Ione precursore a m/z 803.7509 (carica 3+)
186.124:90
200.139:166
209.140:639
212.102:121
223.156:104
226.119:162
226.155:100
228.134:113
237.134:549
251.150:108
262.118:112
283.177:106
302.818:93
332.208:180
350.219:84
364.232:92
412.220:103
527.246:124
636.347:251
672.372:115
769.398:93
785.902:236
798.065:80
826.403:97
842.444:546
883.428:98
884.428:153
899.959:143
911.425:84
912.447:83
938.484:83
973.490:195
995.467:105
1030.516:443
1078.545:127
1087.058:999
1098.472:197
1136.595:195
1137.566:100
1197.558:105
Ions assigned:
636.347,y_10++
785.902,y_13++ +PSD
842.444,y_14++ +L
899.959,y_15++ +D
973.490,y_16++ +F
1030.516,y_17++ +N
1087.058,y_18++ +I
1136.595,y_19++ +V
237.134,b_2 +HV
350.219,b_3 +I
1078.545,y_18-NH3++
332.208,b_3-H2O
209.140,a_2
798.065,prec-NH3+++
200.139,int. IN-CO
228.134,int. IN
262.118,int. NF
Sequence: HVINFDLPSDIEEYVHRIGR, very likely
Mods: none
Molecular formula: C108H165N31O32
Precursor error: +3.0 ppm
Intensity explained: 67%
Cleavages seen: 8 of 19
Measured neutral mass: 2408.231 Da
Stretches of unproven order: P8-D10, I11-R20

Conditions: Taxonomy: Mus musculus. Recorded for this sample: strain: NRAS-mutated mouse melanoma cells; material: cultured melanoma cells; medium: HAM F-12 with 10% fetal bovine serum; extract: anti-ARAF immunoprecipitation, on-bead tryptic digest. The protease used was trypsin. Fragmentation by HCD; spectra measured on Q Exactive HF-X.